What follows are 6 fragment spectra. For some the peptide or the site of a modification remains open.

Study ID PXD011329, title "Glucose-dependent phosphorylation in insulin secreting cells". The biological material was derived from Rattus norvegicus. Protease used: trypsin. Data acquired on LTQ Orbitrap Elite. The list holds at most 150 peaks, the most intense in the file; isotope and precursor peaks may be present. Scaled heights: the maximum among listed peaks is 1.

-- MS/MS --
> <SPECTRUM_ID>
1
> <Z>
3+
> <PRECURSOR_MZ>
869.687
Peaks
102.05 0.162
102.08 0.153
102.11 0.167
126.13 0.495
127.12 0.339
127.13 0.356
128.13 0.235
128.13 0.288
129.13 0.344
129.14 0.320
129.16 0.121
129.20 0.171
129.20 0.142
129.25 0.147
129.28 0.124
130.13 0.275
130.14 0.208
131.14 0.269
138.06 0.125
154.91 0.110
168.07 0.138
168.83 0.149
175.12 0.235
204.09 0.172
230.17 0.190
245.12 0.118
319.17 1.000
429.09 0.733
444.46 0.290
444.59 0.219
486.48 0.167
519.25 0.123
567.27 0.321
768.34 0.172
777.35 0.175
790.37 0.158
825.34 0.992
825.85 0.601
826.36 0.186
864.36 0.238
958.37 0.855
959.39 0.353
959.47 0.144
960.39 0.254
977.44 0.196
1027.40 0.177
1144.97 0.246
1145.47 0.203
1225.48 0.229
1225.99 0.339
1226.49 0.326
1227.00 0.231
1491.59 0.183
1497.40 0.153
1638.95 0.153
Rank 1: (tmt)-EC(cam)QGGSERPC(cam)SGN(deam)GYC(cam)SGDGSR (prob. 90%)
Share of listed intensity explained: 56%
Marked peaks: 102.05 [Imm-E], 126.13 [reporter], 127.12 [reporter], 127.13 [reporter], 128.13 [reporter], 128.13 [reporter], 129.13 [reporter], 129.14 [reporter], 130.13 [reporter], 130.14 [reporter], 131.14 [reporter], 175.12 [y(1)], 230.17 [cleaved tag], 245.12 [y(2)-NH3], 319.17 [y(3)], 519.25 [b(2)], 567.27 [b(8)++], 825.34 [b(13)++], 825.85 [b(13)++ iso1], 958.37 [y(9)], 977.44 [b(7)], 1144.97 [b(19)++], 1145.47 [b(19)++ iso1]

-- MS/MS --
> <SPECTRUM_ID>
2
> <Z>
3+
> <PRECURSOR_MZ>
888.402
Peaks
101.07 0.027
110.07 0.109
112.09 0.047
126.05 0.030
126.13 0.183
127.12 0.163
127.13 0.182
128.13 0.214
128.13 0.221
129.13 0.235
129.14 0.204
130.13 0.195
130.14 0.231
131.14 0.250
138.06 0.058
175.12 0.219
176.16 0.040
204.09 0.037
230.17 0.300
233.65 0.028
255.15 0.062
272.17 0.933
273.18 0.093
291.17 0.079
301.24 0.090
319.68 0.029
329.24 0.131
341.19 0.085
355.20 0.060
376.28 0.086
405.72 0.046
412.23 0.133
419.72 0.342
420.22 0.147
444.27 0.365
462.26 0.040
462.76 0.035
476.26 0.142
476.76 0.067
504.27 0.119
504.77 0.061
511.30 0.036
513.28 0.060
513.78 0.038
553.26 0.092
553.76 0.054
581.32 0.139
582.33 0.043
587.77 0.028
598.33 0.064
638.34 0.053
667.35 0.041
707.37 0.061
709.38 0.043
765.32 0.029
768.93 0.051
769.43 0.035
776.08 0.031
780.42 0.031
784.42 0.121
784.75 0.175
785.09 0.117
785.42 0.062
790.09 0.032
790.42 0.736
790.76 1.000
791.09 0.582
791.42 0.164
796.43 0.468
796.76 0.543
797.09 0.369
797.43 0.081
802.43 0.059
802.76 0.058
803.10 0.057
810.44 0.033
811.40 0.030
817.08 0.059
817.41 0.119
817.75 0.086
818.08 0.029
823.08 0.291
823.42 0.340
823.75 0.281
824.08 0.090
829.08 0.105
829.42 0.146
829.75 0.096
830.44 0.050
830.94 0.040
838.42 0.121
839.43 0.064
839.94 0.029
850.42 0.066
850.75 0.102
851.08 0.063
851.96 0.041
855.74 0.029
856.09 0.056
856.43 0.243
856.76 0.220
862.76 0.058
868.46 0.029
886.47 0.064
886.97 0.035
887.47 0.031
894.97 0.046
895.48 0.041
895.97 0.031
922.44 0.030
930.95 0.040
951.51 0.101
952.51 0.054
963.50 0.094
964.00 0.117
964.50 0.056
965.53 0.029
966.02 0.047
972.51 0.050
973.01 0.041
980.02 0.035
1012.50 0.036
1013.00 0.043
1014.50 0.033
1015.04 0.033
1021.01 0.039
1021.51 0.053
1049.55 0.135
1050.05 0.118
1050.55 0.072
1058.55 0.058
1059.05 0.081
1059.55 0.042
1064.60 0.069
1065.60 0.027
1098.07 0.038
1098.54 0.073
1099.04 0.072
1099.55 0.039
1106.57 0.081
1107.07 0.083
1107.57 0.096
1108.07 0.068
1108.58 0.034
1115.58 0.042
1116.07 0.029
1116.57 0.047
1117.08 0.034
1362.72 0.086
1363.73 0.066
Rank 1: (tmt)-VDHGAEIITQS(ph)PSRS(ph)SVAS(ph)PR (prob. 40%); alternatively (tmt)-VDHGAEIIT(ph)QSPSRS(ph)SVAS(ph)PR (prob. 30%); alternatively (tmt)-VDHGAEIITQS(ph)PS(ph)RSSVAS(ph)PR (prob. 10%); alternatively (tmt)-VDHGAEIIT(ph)QSPS(ph)RSSVAS(ph)PR (prob. 10%)
Marked peaks for the leading candidate: 101.07 [Imm-Q], 110.07 [Imm-H], 112.09 [Imm-R-NH3], 126.13 [reporter], 127.12 [reporter], 127.13 [reporter], 128.13 [reporter], 128.13 [reporter], 129.13 [reporter], 129.14 [reporter], 130.13 [reporter], 130.14 [reporter], 131.14 [reporter], 175.12 [y(1)], 230.17 [cleaved tag], 255.15 [y(2)-NH3], 272.17 [y(2)], 273.18 [y(2) iso1], 291.17 [b(3)++], 301.24 [a(1)], 319.68 [b(4)++], 329.24 [b(1)], 341.19 [y(3)-H3PO4], 355.20 [b(5)++], 412.23 [y(4)-H3PO4], 419.72 [b(6)++], 420.22 [b(6)++ iso1], 444.27 [b(2)], 476.26 [b(7)++], 476.76 [b(7)++ iso1], 511.30 [y(5)-H3PO4], 553.26 [y(10)-H3PO4++], 553.76 [y(10)-H3PO4++ iso1], 581.32 [b(3)], 582.33 [b(3) iso1], 598.33 [y(6)-H3PO4], 638.34 [b(4)], 709.38 [b(5)], 765.32 [y(7)-H3PO4], 838.42 [b(6)], 839.43 [b(6) iso1], 851.96 [b(14)-H3PO4++], 855.74 [precursor-H3PO4+++], 951.51 [b(7)], 952.51 [b(7) iso1], 1064.60 [b(8)], 1065.60 [b(8) iso1], 1362.72 [b(11)-H3PO4], 1363.73 [b(11)-H3PO4 iso1]

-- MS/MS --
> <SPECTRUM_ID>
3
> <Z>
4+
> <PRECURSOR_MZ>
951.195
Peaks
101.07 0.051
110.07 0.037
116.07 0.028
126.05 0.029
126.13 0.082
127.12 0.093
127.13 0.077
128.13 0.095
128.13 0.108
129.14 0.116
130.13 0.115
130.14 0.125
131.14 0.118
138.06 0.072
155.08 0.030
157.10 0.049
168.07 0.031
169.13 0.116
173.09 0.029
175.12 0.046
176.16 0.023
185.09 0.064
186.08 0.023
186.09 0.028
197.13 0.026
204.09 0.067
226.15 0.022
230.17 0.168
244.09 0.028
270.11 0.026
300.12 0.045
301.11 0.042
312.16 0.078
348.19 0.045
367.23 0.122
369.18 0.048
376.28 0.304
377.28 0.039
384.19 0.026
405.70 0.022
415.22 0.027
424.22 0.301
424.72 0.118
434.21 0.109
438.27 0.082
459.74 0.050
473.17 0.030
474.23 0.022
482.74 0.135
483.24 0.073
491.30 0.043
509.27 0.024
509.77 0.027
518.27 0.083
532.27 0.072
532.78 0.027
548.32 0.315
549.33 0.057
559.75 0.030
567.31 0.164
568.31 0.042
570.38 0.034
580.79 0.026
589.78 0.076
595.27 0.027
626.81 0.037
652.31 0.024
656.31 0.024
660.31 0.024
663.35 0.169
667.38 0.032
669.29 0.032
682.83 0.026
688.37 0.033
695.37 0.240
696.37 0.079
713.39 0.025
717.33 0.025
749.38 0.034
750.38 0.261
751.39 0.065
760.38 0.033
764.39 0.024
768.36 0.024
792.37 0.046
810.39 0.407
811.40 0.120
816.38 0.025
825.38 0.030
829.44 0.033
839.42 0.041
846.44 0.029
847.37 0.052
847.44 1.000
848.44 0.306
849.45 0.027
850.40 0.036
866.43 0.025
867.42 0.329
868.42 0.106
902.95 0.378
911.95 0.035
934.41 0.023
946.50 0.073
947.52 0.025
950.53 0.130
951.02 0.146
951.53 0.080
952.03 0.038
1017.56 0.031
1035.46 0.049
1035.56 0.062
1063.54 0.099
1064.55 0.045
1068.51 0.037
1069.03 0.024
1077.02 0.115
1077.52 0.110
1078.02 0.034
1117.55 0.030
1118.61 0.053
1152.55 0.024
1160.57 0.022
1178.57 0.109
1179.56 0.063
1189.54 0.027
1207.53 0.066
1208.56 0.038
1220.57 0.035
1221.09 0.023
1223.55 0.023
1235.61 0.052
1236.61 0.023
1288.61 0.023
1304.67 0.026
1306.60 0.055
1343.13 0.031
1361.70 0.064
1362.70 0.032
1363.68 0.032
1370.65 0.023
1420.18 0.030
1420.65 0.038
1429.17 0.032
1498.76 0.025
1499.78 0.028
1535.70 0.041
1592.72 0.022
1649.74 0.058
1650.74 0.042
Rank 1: (tmt)-HAEQN(deam)GPVDGQGDNPGTQAAEHGADTAVPSDGDK(tmt) (prob. 99%)
Share of listed intensity explained: 72%
Marked peaks: 101.07 [Imm-Q], 110.07 [Imm-H], 126.13 [reporter], 127.12 [reporter], 127.13 [reporter], 128.13 [reporter], 128.13 [reporter], 129.14 [reporter], 130.13 [reporter], 130.14 [reporter], 131.14 [reporter], 155.08 [internal GP], 157.10 [internal PS-CO], 169.13 [internal PV-CO], 173.09 [internal TA], 185.09 [internal PS], 186.09 [internal GQ], 197.13 [internal PV], 230.17 [cleaved tag], 244.09 [internal QN(deam)], 270.11 [internal N(deam)GP], 300.12 [internal PSD], 301.11 [internal QN(deam)G], 312.16 [internal PVD], 348.19 [b(4)++], 367.23 [b(1)], 369.18 [internal N(deam)GPV], 376.28 [y(1)], 377.28 [y(1) iso1], 384.19 [internal PGTQ], 405.70 [b(5)++], 415.22 [y(6)-H2O++], 424.22 [y(6)++], 424.72 [y(6)++ iso1], 434.21 [b(6)++], 438.27 [b(2)], 474.23 [b(7)-NH3++], 482.74 [b(7)++], 483.24 [b(7)++ iso1], 491.30 [y(2)], 509.27 [y(8)++], 509.77 [y(8)++ iso1], 532.27 [b(8)++], 532.78 [b(8)++ iso1], 548.32 [y(3)], 549.33 [y(3) iso1], 567.31 [b(3)], 568.31 [b(3) iso1], 580.79 [b(9)-H2O++], 589.78 [b(9)++], 663.35 [y(4)], 695.37 [b(4)], 696.37 [b(4) iso1], 750.38 [y(5)], 751.39 [y(5) iso1], 810.39 [b(5)], 811.40 [b(5) iso1], 839.42 [a(6)], 847.44 [y(6)], 848.44 [y(6) iso1], 867.42 [b(6)], 868.42 [b(6) iso1], 946.50 [y(7)], 1063.54 [b(8)], 1064.55 [b(8) iso1], 1068.51 [y(20)-NH3++], 1077.02 [y(20)++], 1077.52 [y(20)++ iso1], 1078.02 [y(20)++ iso2], 1178.57 [b(9)], 1179.56 [b(9) iso1], 1420.65 [b(12)], 1535.70 [b(13)], 1649.74 [b(14)], 1650.74 [b(14) iso1]

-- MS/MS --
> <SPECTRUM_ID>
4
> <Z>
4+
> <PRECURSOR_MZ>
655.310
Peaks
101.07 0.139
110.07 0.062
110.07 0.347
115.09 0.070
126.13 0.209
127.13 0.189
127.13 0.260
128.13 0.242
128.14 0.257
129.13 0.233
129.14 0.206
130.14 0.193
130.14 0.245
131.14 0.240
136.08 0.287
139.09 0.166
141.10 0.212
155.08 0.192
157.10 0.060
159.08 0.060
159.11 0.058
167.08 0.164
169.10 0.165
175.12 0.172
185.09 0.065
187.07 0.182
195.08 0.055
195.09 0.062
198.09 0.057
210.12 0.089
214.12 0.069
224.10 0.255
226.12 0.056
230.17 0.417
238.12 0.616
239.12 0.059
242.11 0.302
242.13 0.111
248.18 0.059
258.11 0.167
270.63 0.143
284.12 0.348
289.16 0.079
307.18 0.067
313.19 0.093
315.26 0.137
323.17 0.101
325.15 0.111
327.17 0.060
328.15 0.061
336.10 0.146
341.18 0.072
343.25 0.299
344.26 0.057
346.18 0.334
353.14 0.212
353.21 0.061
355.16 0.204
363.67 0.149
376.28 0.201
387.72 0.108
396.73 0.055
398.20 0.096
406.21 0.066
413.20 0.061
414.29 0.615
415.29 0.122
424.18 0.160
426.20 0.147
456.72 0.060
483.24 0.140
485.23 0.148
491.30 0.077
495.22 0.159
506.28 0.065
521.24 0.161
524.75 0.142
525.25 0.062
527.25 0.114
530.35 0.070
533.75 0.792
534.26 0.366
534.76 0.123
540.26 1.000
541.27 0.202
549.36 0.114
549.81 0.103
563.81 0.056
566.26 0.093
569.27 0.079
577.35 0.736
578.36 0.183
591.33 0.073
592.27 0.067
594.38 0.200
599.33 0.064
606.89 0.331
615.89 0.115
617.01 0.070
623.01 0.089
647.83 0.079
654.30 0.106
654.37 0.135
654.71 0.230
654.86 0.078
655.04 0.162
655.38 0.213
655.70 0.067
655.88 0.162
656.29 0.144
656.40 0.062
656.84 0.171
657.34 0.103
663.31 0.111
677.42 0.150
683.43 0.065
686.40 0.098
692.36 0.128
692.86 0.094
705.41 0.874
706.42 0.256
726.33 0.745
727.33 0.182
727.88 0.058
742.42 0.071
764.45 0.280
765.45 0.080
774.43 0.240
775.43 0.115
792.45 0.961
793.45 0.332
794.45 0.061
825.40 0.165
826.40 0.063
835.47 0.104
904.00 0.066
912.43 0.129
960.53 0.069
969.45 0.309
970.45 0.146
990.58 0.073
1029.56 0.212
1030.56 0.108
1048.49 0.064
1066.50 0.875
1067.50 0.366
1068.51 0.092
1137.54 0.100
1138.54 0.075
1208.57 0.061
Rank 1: (tmt)-IAYQSPAS(ph)PADAAPGSVAN(deam)GHGGGR (prob. 90%)
Share of listed intensity explained: 74%
Marked peaks: 101.07 [Imm-Q], 110.07 [Imm-H], 126.13 [reporter], 127.13 [reporter], 127.13 [reporter], 128.13 [reporter], 128.14 [reporter], 129.13 [reporter], 129.14 [reporter], 130.14 [reporter], 130.14 [reporter], 131.14 [reporter], 136.08 [Imm-Y], 141.10 [internal PA-CO], 155.08 [internal PG], 157.10 [internal SP-CO], 159.08 [internal AD-CO], 167.08 [internal SP-H2O], 169.10 [internal PA], 175.12 [y(1)], 185.09 [internal SP], 187.07 [internal AD], 195.09 [internal GH], 224.10 [internal PGS-H2O], 226.12 [internal APG], 230.17 [cleaved tag], 242.11 [internal PGS], 242.13 [y(5)++], 258.11 [internal ADA], 270.63 [y(6)++], 284.12 [internal PAD], 289.16 [y(3)], 315.26 [a(1)], 328.15 [y(7)++], 336.10 [internal PAS(ph)], 341.18 [internal PGSV], 343.25 [b(1)], 344.26 [b(1) iso1], 346.18 [y(4)], 355.16 [internal PADA], 363.67 [y(8)++], 413.20 [y(9)++], 414.29 [b(2)], 415.29 [b(2) iso1], 426.20 [internal PADAA], 456.72 [y(10)++], 483.24 [y(5)], 485.23 [y(11)++], 524.75 [y(12)-H2O++], 525.25 [y(12)-H2O++ iso1], 527.25 [internal PGSVAN(deam)], 533.75 [y(12)++], 534.26 [y(12)++ iso1], 534.76 [y(12)++ iso2], 540.26 [y(6)], 541.27 [y(6) iso1], 549.36 [a(3)], 569.27 [y(13)++], 577.35 [b(3)], 578.36 [b(3) iso1], 677.42 [a(4)], 705.41 [b(4)], 706.42 [b(4) iso1], 726.33 [y(8)], 727.33 [y(8) iso1], 764.45 [a(5)], 765.45 [a(5) iso1], 774.43 [b(5)-H2O], 775.43 [b(5)-H2O iso1], 792.45 [b(5)], 793.45 [b(5) iso1], 794.45 [b(5) iso2], 825.40 [y(9)], 826.40 [y(9) iso1], 912.43 [y(10)], 960.53 [b(7)], 969.45 [y(11)], 970.45 [y(11) iso1], 1029.56 [b(8)-H3PO4], 1030.56 [b(8)-H3PO4 iso1], 1048.49 [y(12)-H2O], 1066.50 [y(12)], 1067.50 [y(12) iso1], 1068.51 [y(12) iso2], 1137.54 [y(13)], 1138.54 [y(13) iso1], 1208.57 [y(14)]

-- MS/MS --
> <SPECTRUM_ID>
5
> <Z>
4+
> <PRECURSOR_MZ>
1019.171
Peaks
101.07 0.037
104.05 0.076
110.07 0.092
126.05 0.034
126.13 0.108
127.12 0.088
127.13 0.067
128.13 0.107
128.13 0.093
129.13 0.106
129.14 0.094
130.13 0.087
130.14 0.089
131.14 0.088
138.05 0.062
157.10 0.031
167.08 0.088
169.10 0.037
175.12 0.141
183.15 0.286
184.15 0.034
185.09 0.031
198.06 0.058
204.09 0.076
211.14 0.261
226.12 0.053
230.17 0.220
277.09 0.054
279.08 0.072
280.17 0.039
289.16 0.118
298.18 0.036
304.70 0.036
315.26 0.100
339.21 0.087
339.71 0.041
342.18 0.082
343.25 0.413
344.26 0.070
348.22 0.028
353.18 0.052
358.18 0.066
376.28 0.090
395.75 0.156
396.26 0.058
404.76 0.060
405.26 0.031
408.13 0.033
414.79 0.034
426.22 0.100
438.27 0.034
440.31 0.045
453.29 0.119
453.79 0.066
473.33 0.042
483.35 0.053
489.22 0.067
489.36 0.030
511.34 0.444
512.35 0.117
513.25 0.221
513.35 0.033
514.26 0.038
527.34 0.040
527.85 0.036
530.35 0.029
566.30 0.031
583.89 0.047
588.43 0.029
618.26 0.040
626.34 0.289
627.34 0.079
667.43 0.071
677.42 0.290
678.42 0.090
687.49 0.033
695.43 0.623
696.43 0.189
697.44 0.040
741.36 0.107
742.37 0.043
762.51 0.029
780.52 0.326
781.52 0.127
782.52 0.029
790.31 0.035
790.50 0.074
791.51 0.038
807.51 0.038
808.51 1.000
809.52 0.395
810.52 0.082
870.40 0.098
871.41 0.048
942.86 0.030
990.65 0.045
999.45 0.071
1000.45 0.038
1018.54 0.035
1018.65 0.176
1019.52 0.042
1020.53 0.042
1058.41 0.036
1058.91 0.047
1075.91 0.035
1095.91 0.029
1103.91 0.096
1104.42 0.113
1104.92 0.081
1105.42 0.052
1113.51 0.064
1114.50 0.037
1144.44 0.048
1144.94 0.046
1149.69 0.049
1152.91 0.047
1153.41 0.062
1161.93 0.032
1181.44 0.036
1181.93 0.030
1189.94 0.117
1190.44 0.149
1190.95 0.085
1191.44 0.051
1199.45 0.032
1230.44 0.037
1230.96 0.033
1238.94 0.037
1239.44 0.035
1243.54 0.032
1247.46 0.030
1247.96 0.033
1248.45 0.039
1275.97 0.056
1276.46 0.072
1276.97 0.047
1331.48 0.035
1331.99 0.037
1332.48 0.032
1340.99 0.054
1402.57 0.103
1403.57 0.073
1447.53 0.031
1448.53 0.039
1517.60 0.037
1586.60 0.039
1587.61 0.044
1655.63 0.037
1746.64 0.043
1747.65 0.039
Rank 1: (tmt)-LPAPSLPLMM(ox)EGNGN(deam)GHEHC(cam)S(ph)DC(cam)ENEEDISHNR isolated at M+1 (prob. 85%)
Share of listed intensity explained: 76%
Marked peaks: 104.05 [Imm-M], 110.07 [Imm-H], 126.13 [reporter], 127.12 [reporter], 127.13 [reporter], 128.13 [reporter], 128.13 [reporter], 129.13 [reporter], 129.14 [reporter], 130.13 [reporter], 130.14 [reporter], 131.14 [reporter], 157.10 [internal PS-CO], 167.08 [internal PS-H2O], 169.10 [internal PA], 175.12 [y(1)], 183.15 [internal LP-CO], 184.15 [internal LP-CO iso1], 185.09 [internal PS], 211.14 [internal LP], 230.17 [cleaved tag], 277.09 [internal M(ox)E], 279.08 [internal MM(ox)], 280.17 [internal PSL-H2O], 289.16 [y(2)], 298.18 [internal PSL], 315.26 [a(1)], 342.18 [internal PLM], 343.25 [b(1)], 344.26 [b(1) iso1], 353.18 [internal PAPS], 408.13 [internal MM(ox)E], 426.22 [y(3)], 440.31 [b(2)], 483.35 [a(3)], 489.22 [internal PLMM(ox)], 511.34 [b(3)], 512.35 [b(3) iso1], 513.25 [y(4)], 513.35 [b(3) iso2], 514.26 [y(4) iso1], 618.26 [internal PLMM(ox)E], 626.34 [y(5)], 627.34 [y(5) iso1], 667.43 [a(5)], 677.42 [b(5)-H2O], 678.42 [b(5)-H2O iso1], 695.43 [b(5)], 696.43 [b(5) iso1], 697.44 [b(5) iso2], 741.36 [y(6)], 742.37 [y(6) iso1], 780.52 [a(6)], 781.52 [a(6) iso1], 782.52 [a(6) iso2], 790.50 [b(6)-H2O], 791.51 [b(6)-H2O iso1], 808.51 [b(6)], 809.52 [b(6) iso1], 810.52 [b(6) iso2], 870.40 [y(7)], 871.41 [y(7) iso1], 999.45 [y(8)], 1000.45 [y(8) iso1], 1103.91 [y(18)-H3PO4++], 1104.42 [y(18)-H3PO4++ iso1], 1104.92 [y(18)-H3PO4++ iso2], 1105.42 [y(18)-H3PO4++ iso3], 1149.69 [b(9)], 1152.91 [y(18)++], 1153.41 [y(18)++ iso1], 1189.94 [y(20)-H3PO4++], 1190.44 [y(20)-H3PO4++ iso1], 1190.95 [y(20)-H3PO4++ iso2], 1191.44 [y(20)-H3PO4++ iso3], 1402.57 [y(11)], 1403.57 [y(11) iso1], 1517.60 [y(12)], 1586.60 [y(13)-H3PO4], 1587.61 [y(13)-H3PO4 iso1], 1746.64 [y(14)-H3PO4], 1747.65 [y(14)-H3PO4 iso1]

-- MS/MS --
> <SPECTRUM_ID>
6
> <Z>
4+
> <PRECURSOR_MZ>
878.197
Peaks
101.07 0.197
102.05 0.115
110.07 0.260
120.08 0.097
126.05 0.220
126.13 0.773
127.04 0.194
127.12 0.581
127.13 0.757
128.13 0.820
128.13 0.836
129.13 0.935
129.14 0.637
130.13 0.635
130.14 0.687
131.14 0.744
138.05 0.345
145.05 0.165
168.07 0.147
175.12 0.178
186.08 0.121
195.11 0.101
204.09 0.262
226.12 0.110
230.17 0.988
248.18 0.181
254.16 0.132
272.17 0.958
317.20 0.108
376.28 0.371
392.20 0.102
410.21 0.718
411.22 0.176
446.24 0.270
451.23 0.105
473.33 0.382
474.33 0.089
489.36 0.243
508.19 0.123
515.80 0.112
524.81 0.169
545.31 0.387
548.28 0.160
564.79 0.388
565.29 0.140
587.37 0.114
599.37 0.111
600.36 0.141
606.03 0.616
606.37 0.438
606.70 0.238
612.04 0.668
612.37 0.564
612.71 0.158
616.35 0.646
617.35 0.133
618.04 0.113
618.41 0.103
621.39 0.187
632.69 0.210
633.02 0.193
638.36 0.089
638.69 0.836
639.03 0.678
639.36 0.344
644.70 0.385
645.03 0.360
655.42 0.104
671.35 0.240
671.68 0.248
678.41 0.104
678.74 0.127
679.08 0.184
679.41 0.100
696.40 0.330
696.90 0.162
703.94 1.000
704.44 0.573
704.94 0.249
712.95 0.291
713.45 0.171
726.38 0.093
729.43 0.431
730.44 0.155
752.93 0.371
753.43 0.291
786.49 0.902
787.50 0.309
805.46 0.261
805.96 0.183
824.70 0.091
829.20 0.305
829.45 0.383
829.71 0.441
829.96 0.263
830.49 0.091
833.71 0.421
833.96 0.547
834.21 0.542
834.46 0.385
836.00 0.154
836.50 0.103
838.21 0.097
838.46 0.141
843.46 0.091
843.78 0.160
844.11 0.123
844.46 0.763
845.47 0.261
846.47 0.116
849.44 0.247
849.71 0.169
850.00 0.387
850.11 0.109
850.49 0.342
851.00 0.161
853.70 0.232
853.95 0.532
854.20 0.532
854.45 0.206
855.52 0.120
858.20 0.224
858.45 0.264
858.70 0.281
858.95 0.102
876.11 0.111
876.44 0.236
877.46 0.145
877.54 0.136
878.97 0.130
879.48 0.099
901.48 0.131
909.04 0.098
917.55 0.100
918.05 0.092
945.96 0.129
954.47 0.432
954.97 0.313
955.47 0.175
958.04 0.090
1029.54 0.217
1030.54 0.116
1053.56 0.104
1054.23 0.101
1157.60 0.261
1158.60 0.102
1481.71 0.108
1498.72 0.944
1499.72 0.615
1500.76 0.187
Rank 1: (tmt)-SEVALN(deam)GQQPEDPRS(ph)SPPK(tmt)S(ph)PAELK(tmt) (prob. 90%)
Share of listed intensity explained: 49%
Marked peaks: 101.07 [Imm-Q], 102.05 [Imm-E], 126.13 [reporter], 127.12 [reporter], 127.13 [reporter], 128.13 [reporter], 128.13 [reporter], 129.13 [reporter], 129.14 [reporter], 130.13 [reporter], 130.14 [reporter], 131.14 [reporter], 230.17 [cleaved tag], 317.20 [b(1)], 376.28 [y(1)], 446.24 [b(2)], 489.36 [y(2)], 508.19 [internal PRS(ph)S], 545.31 [b(3)], 616.35 [b(4)], 617.35 [b(4) iso1], 618.41 [y(3)], 655.42 [y(8)-H3PO4++], 671.35 [y(13)+++], 671.68 [y(13)+++ iso1], 703.94 [y(9)-H3PO4++], 704.44 [y(9)-H3PO4++ iso1], 704.94 [y(9)-H3PO4++ iso2], 729.43 [b(5)], 730.44 [b(5) iso1], 752.93 [y(9)++], 753.43 [y(9)++ iso1], 786.49 [y(5)], 787.50 [y(5) iso1], 844.46 [b(6)], 845.47 [b(6) iso1], 846.47 [b(6) iso2], 853.70 [precursor-H3PO4++++], 853.95 [precursor-H3PO4++++ iso1], 854.20 [precursor-H3PO4++++ iso2], 854.45 [precursor-H3PO4++++ iso3], 855.52 [y(6)-H3PO4], 876.44 [b(14)++], 901.48 [b(7)], 954.47 [b(16)-H3PO4++], 954.97 [b(16)-H3PO4++ iso1], 955.47 [b(16)-H3PO4++ iso2], 1029.54 [b(8)], 1030.54 [b(8) iso1], 1157.60 [b(9)], 1158.60 [b(9) iso1], 1498.72 [b(12)], 1499.72 [b(12) iso1]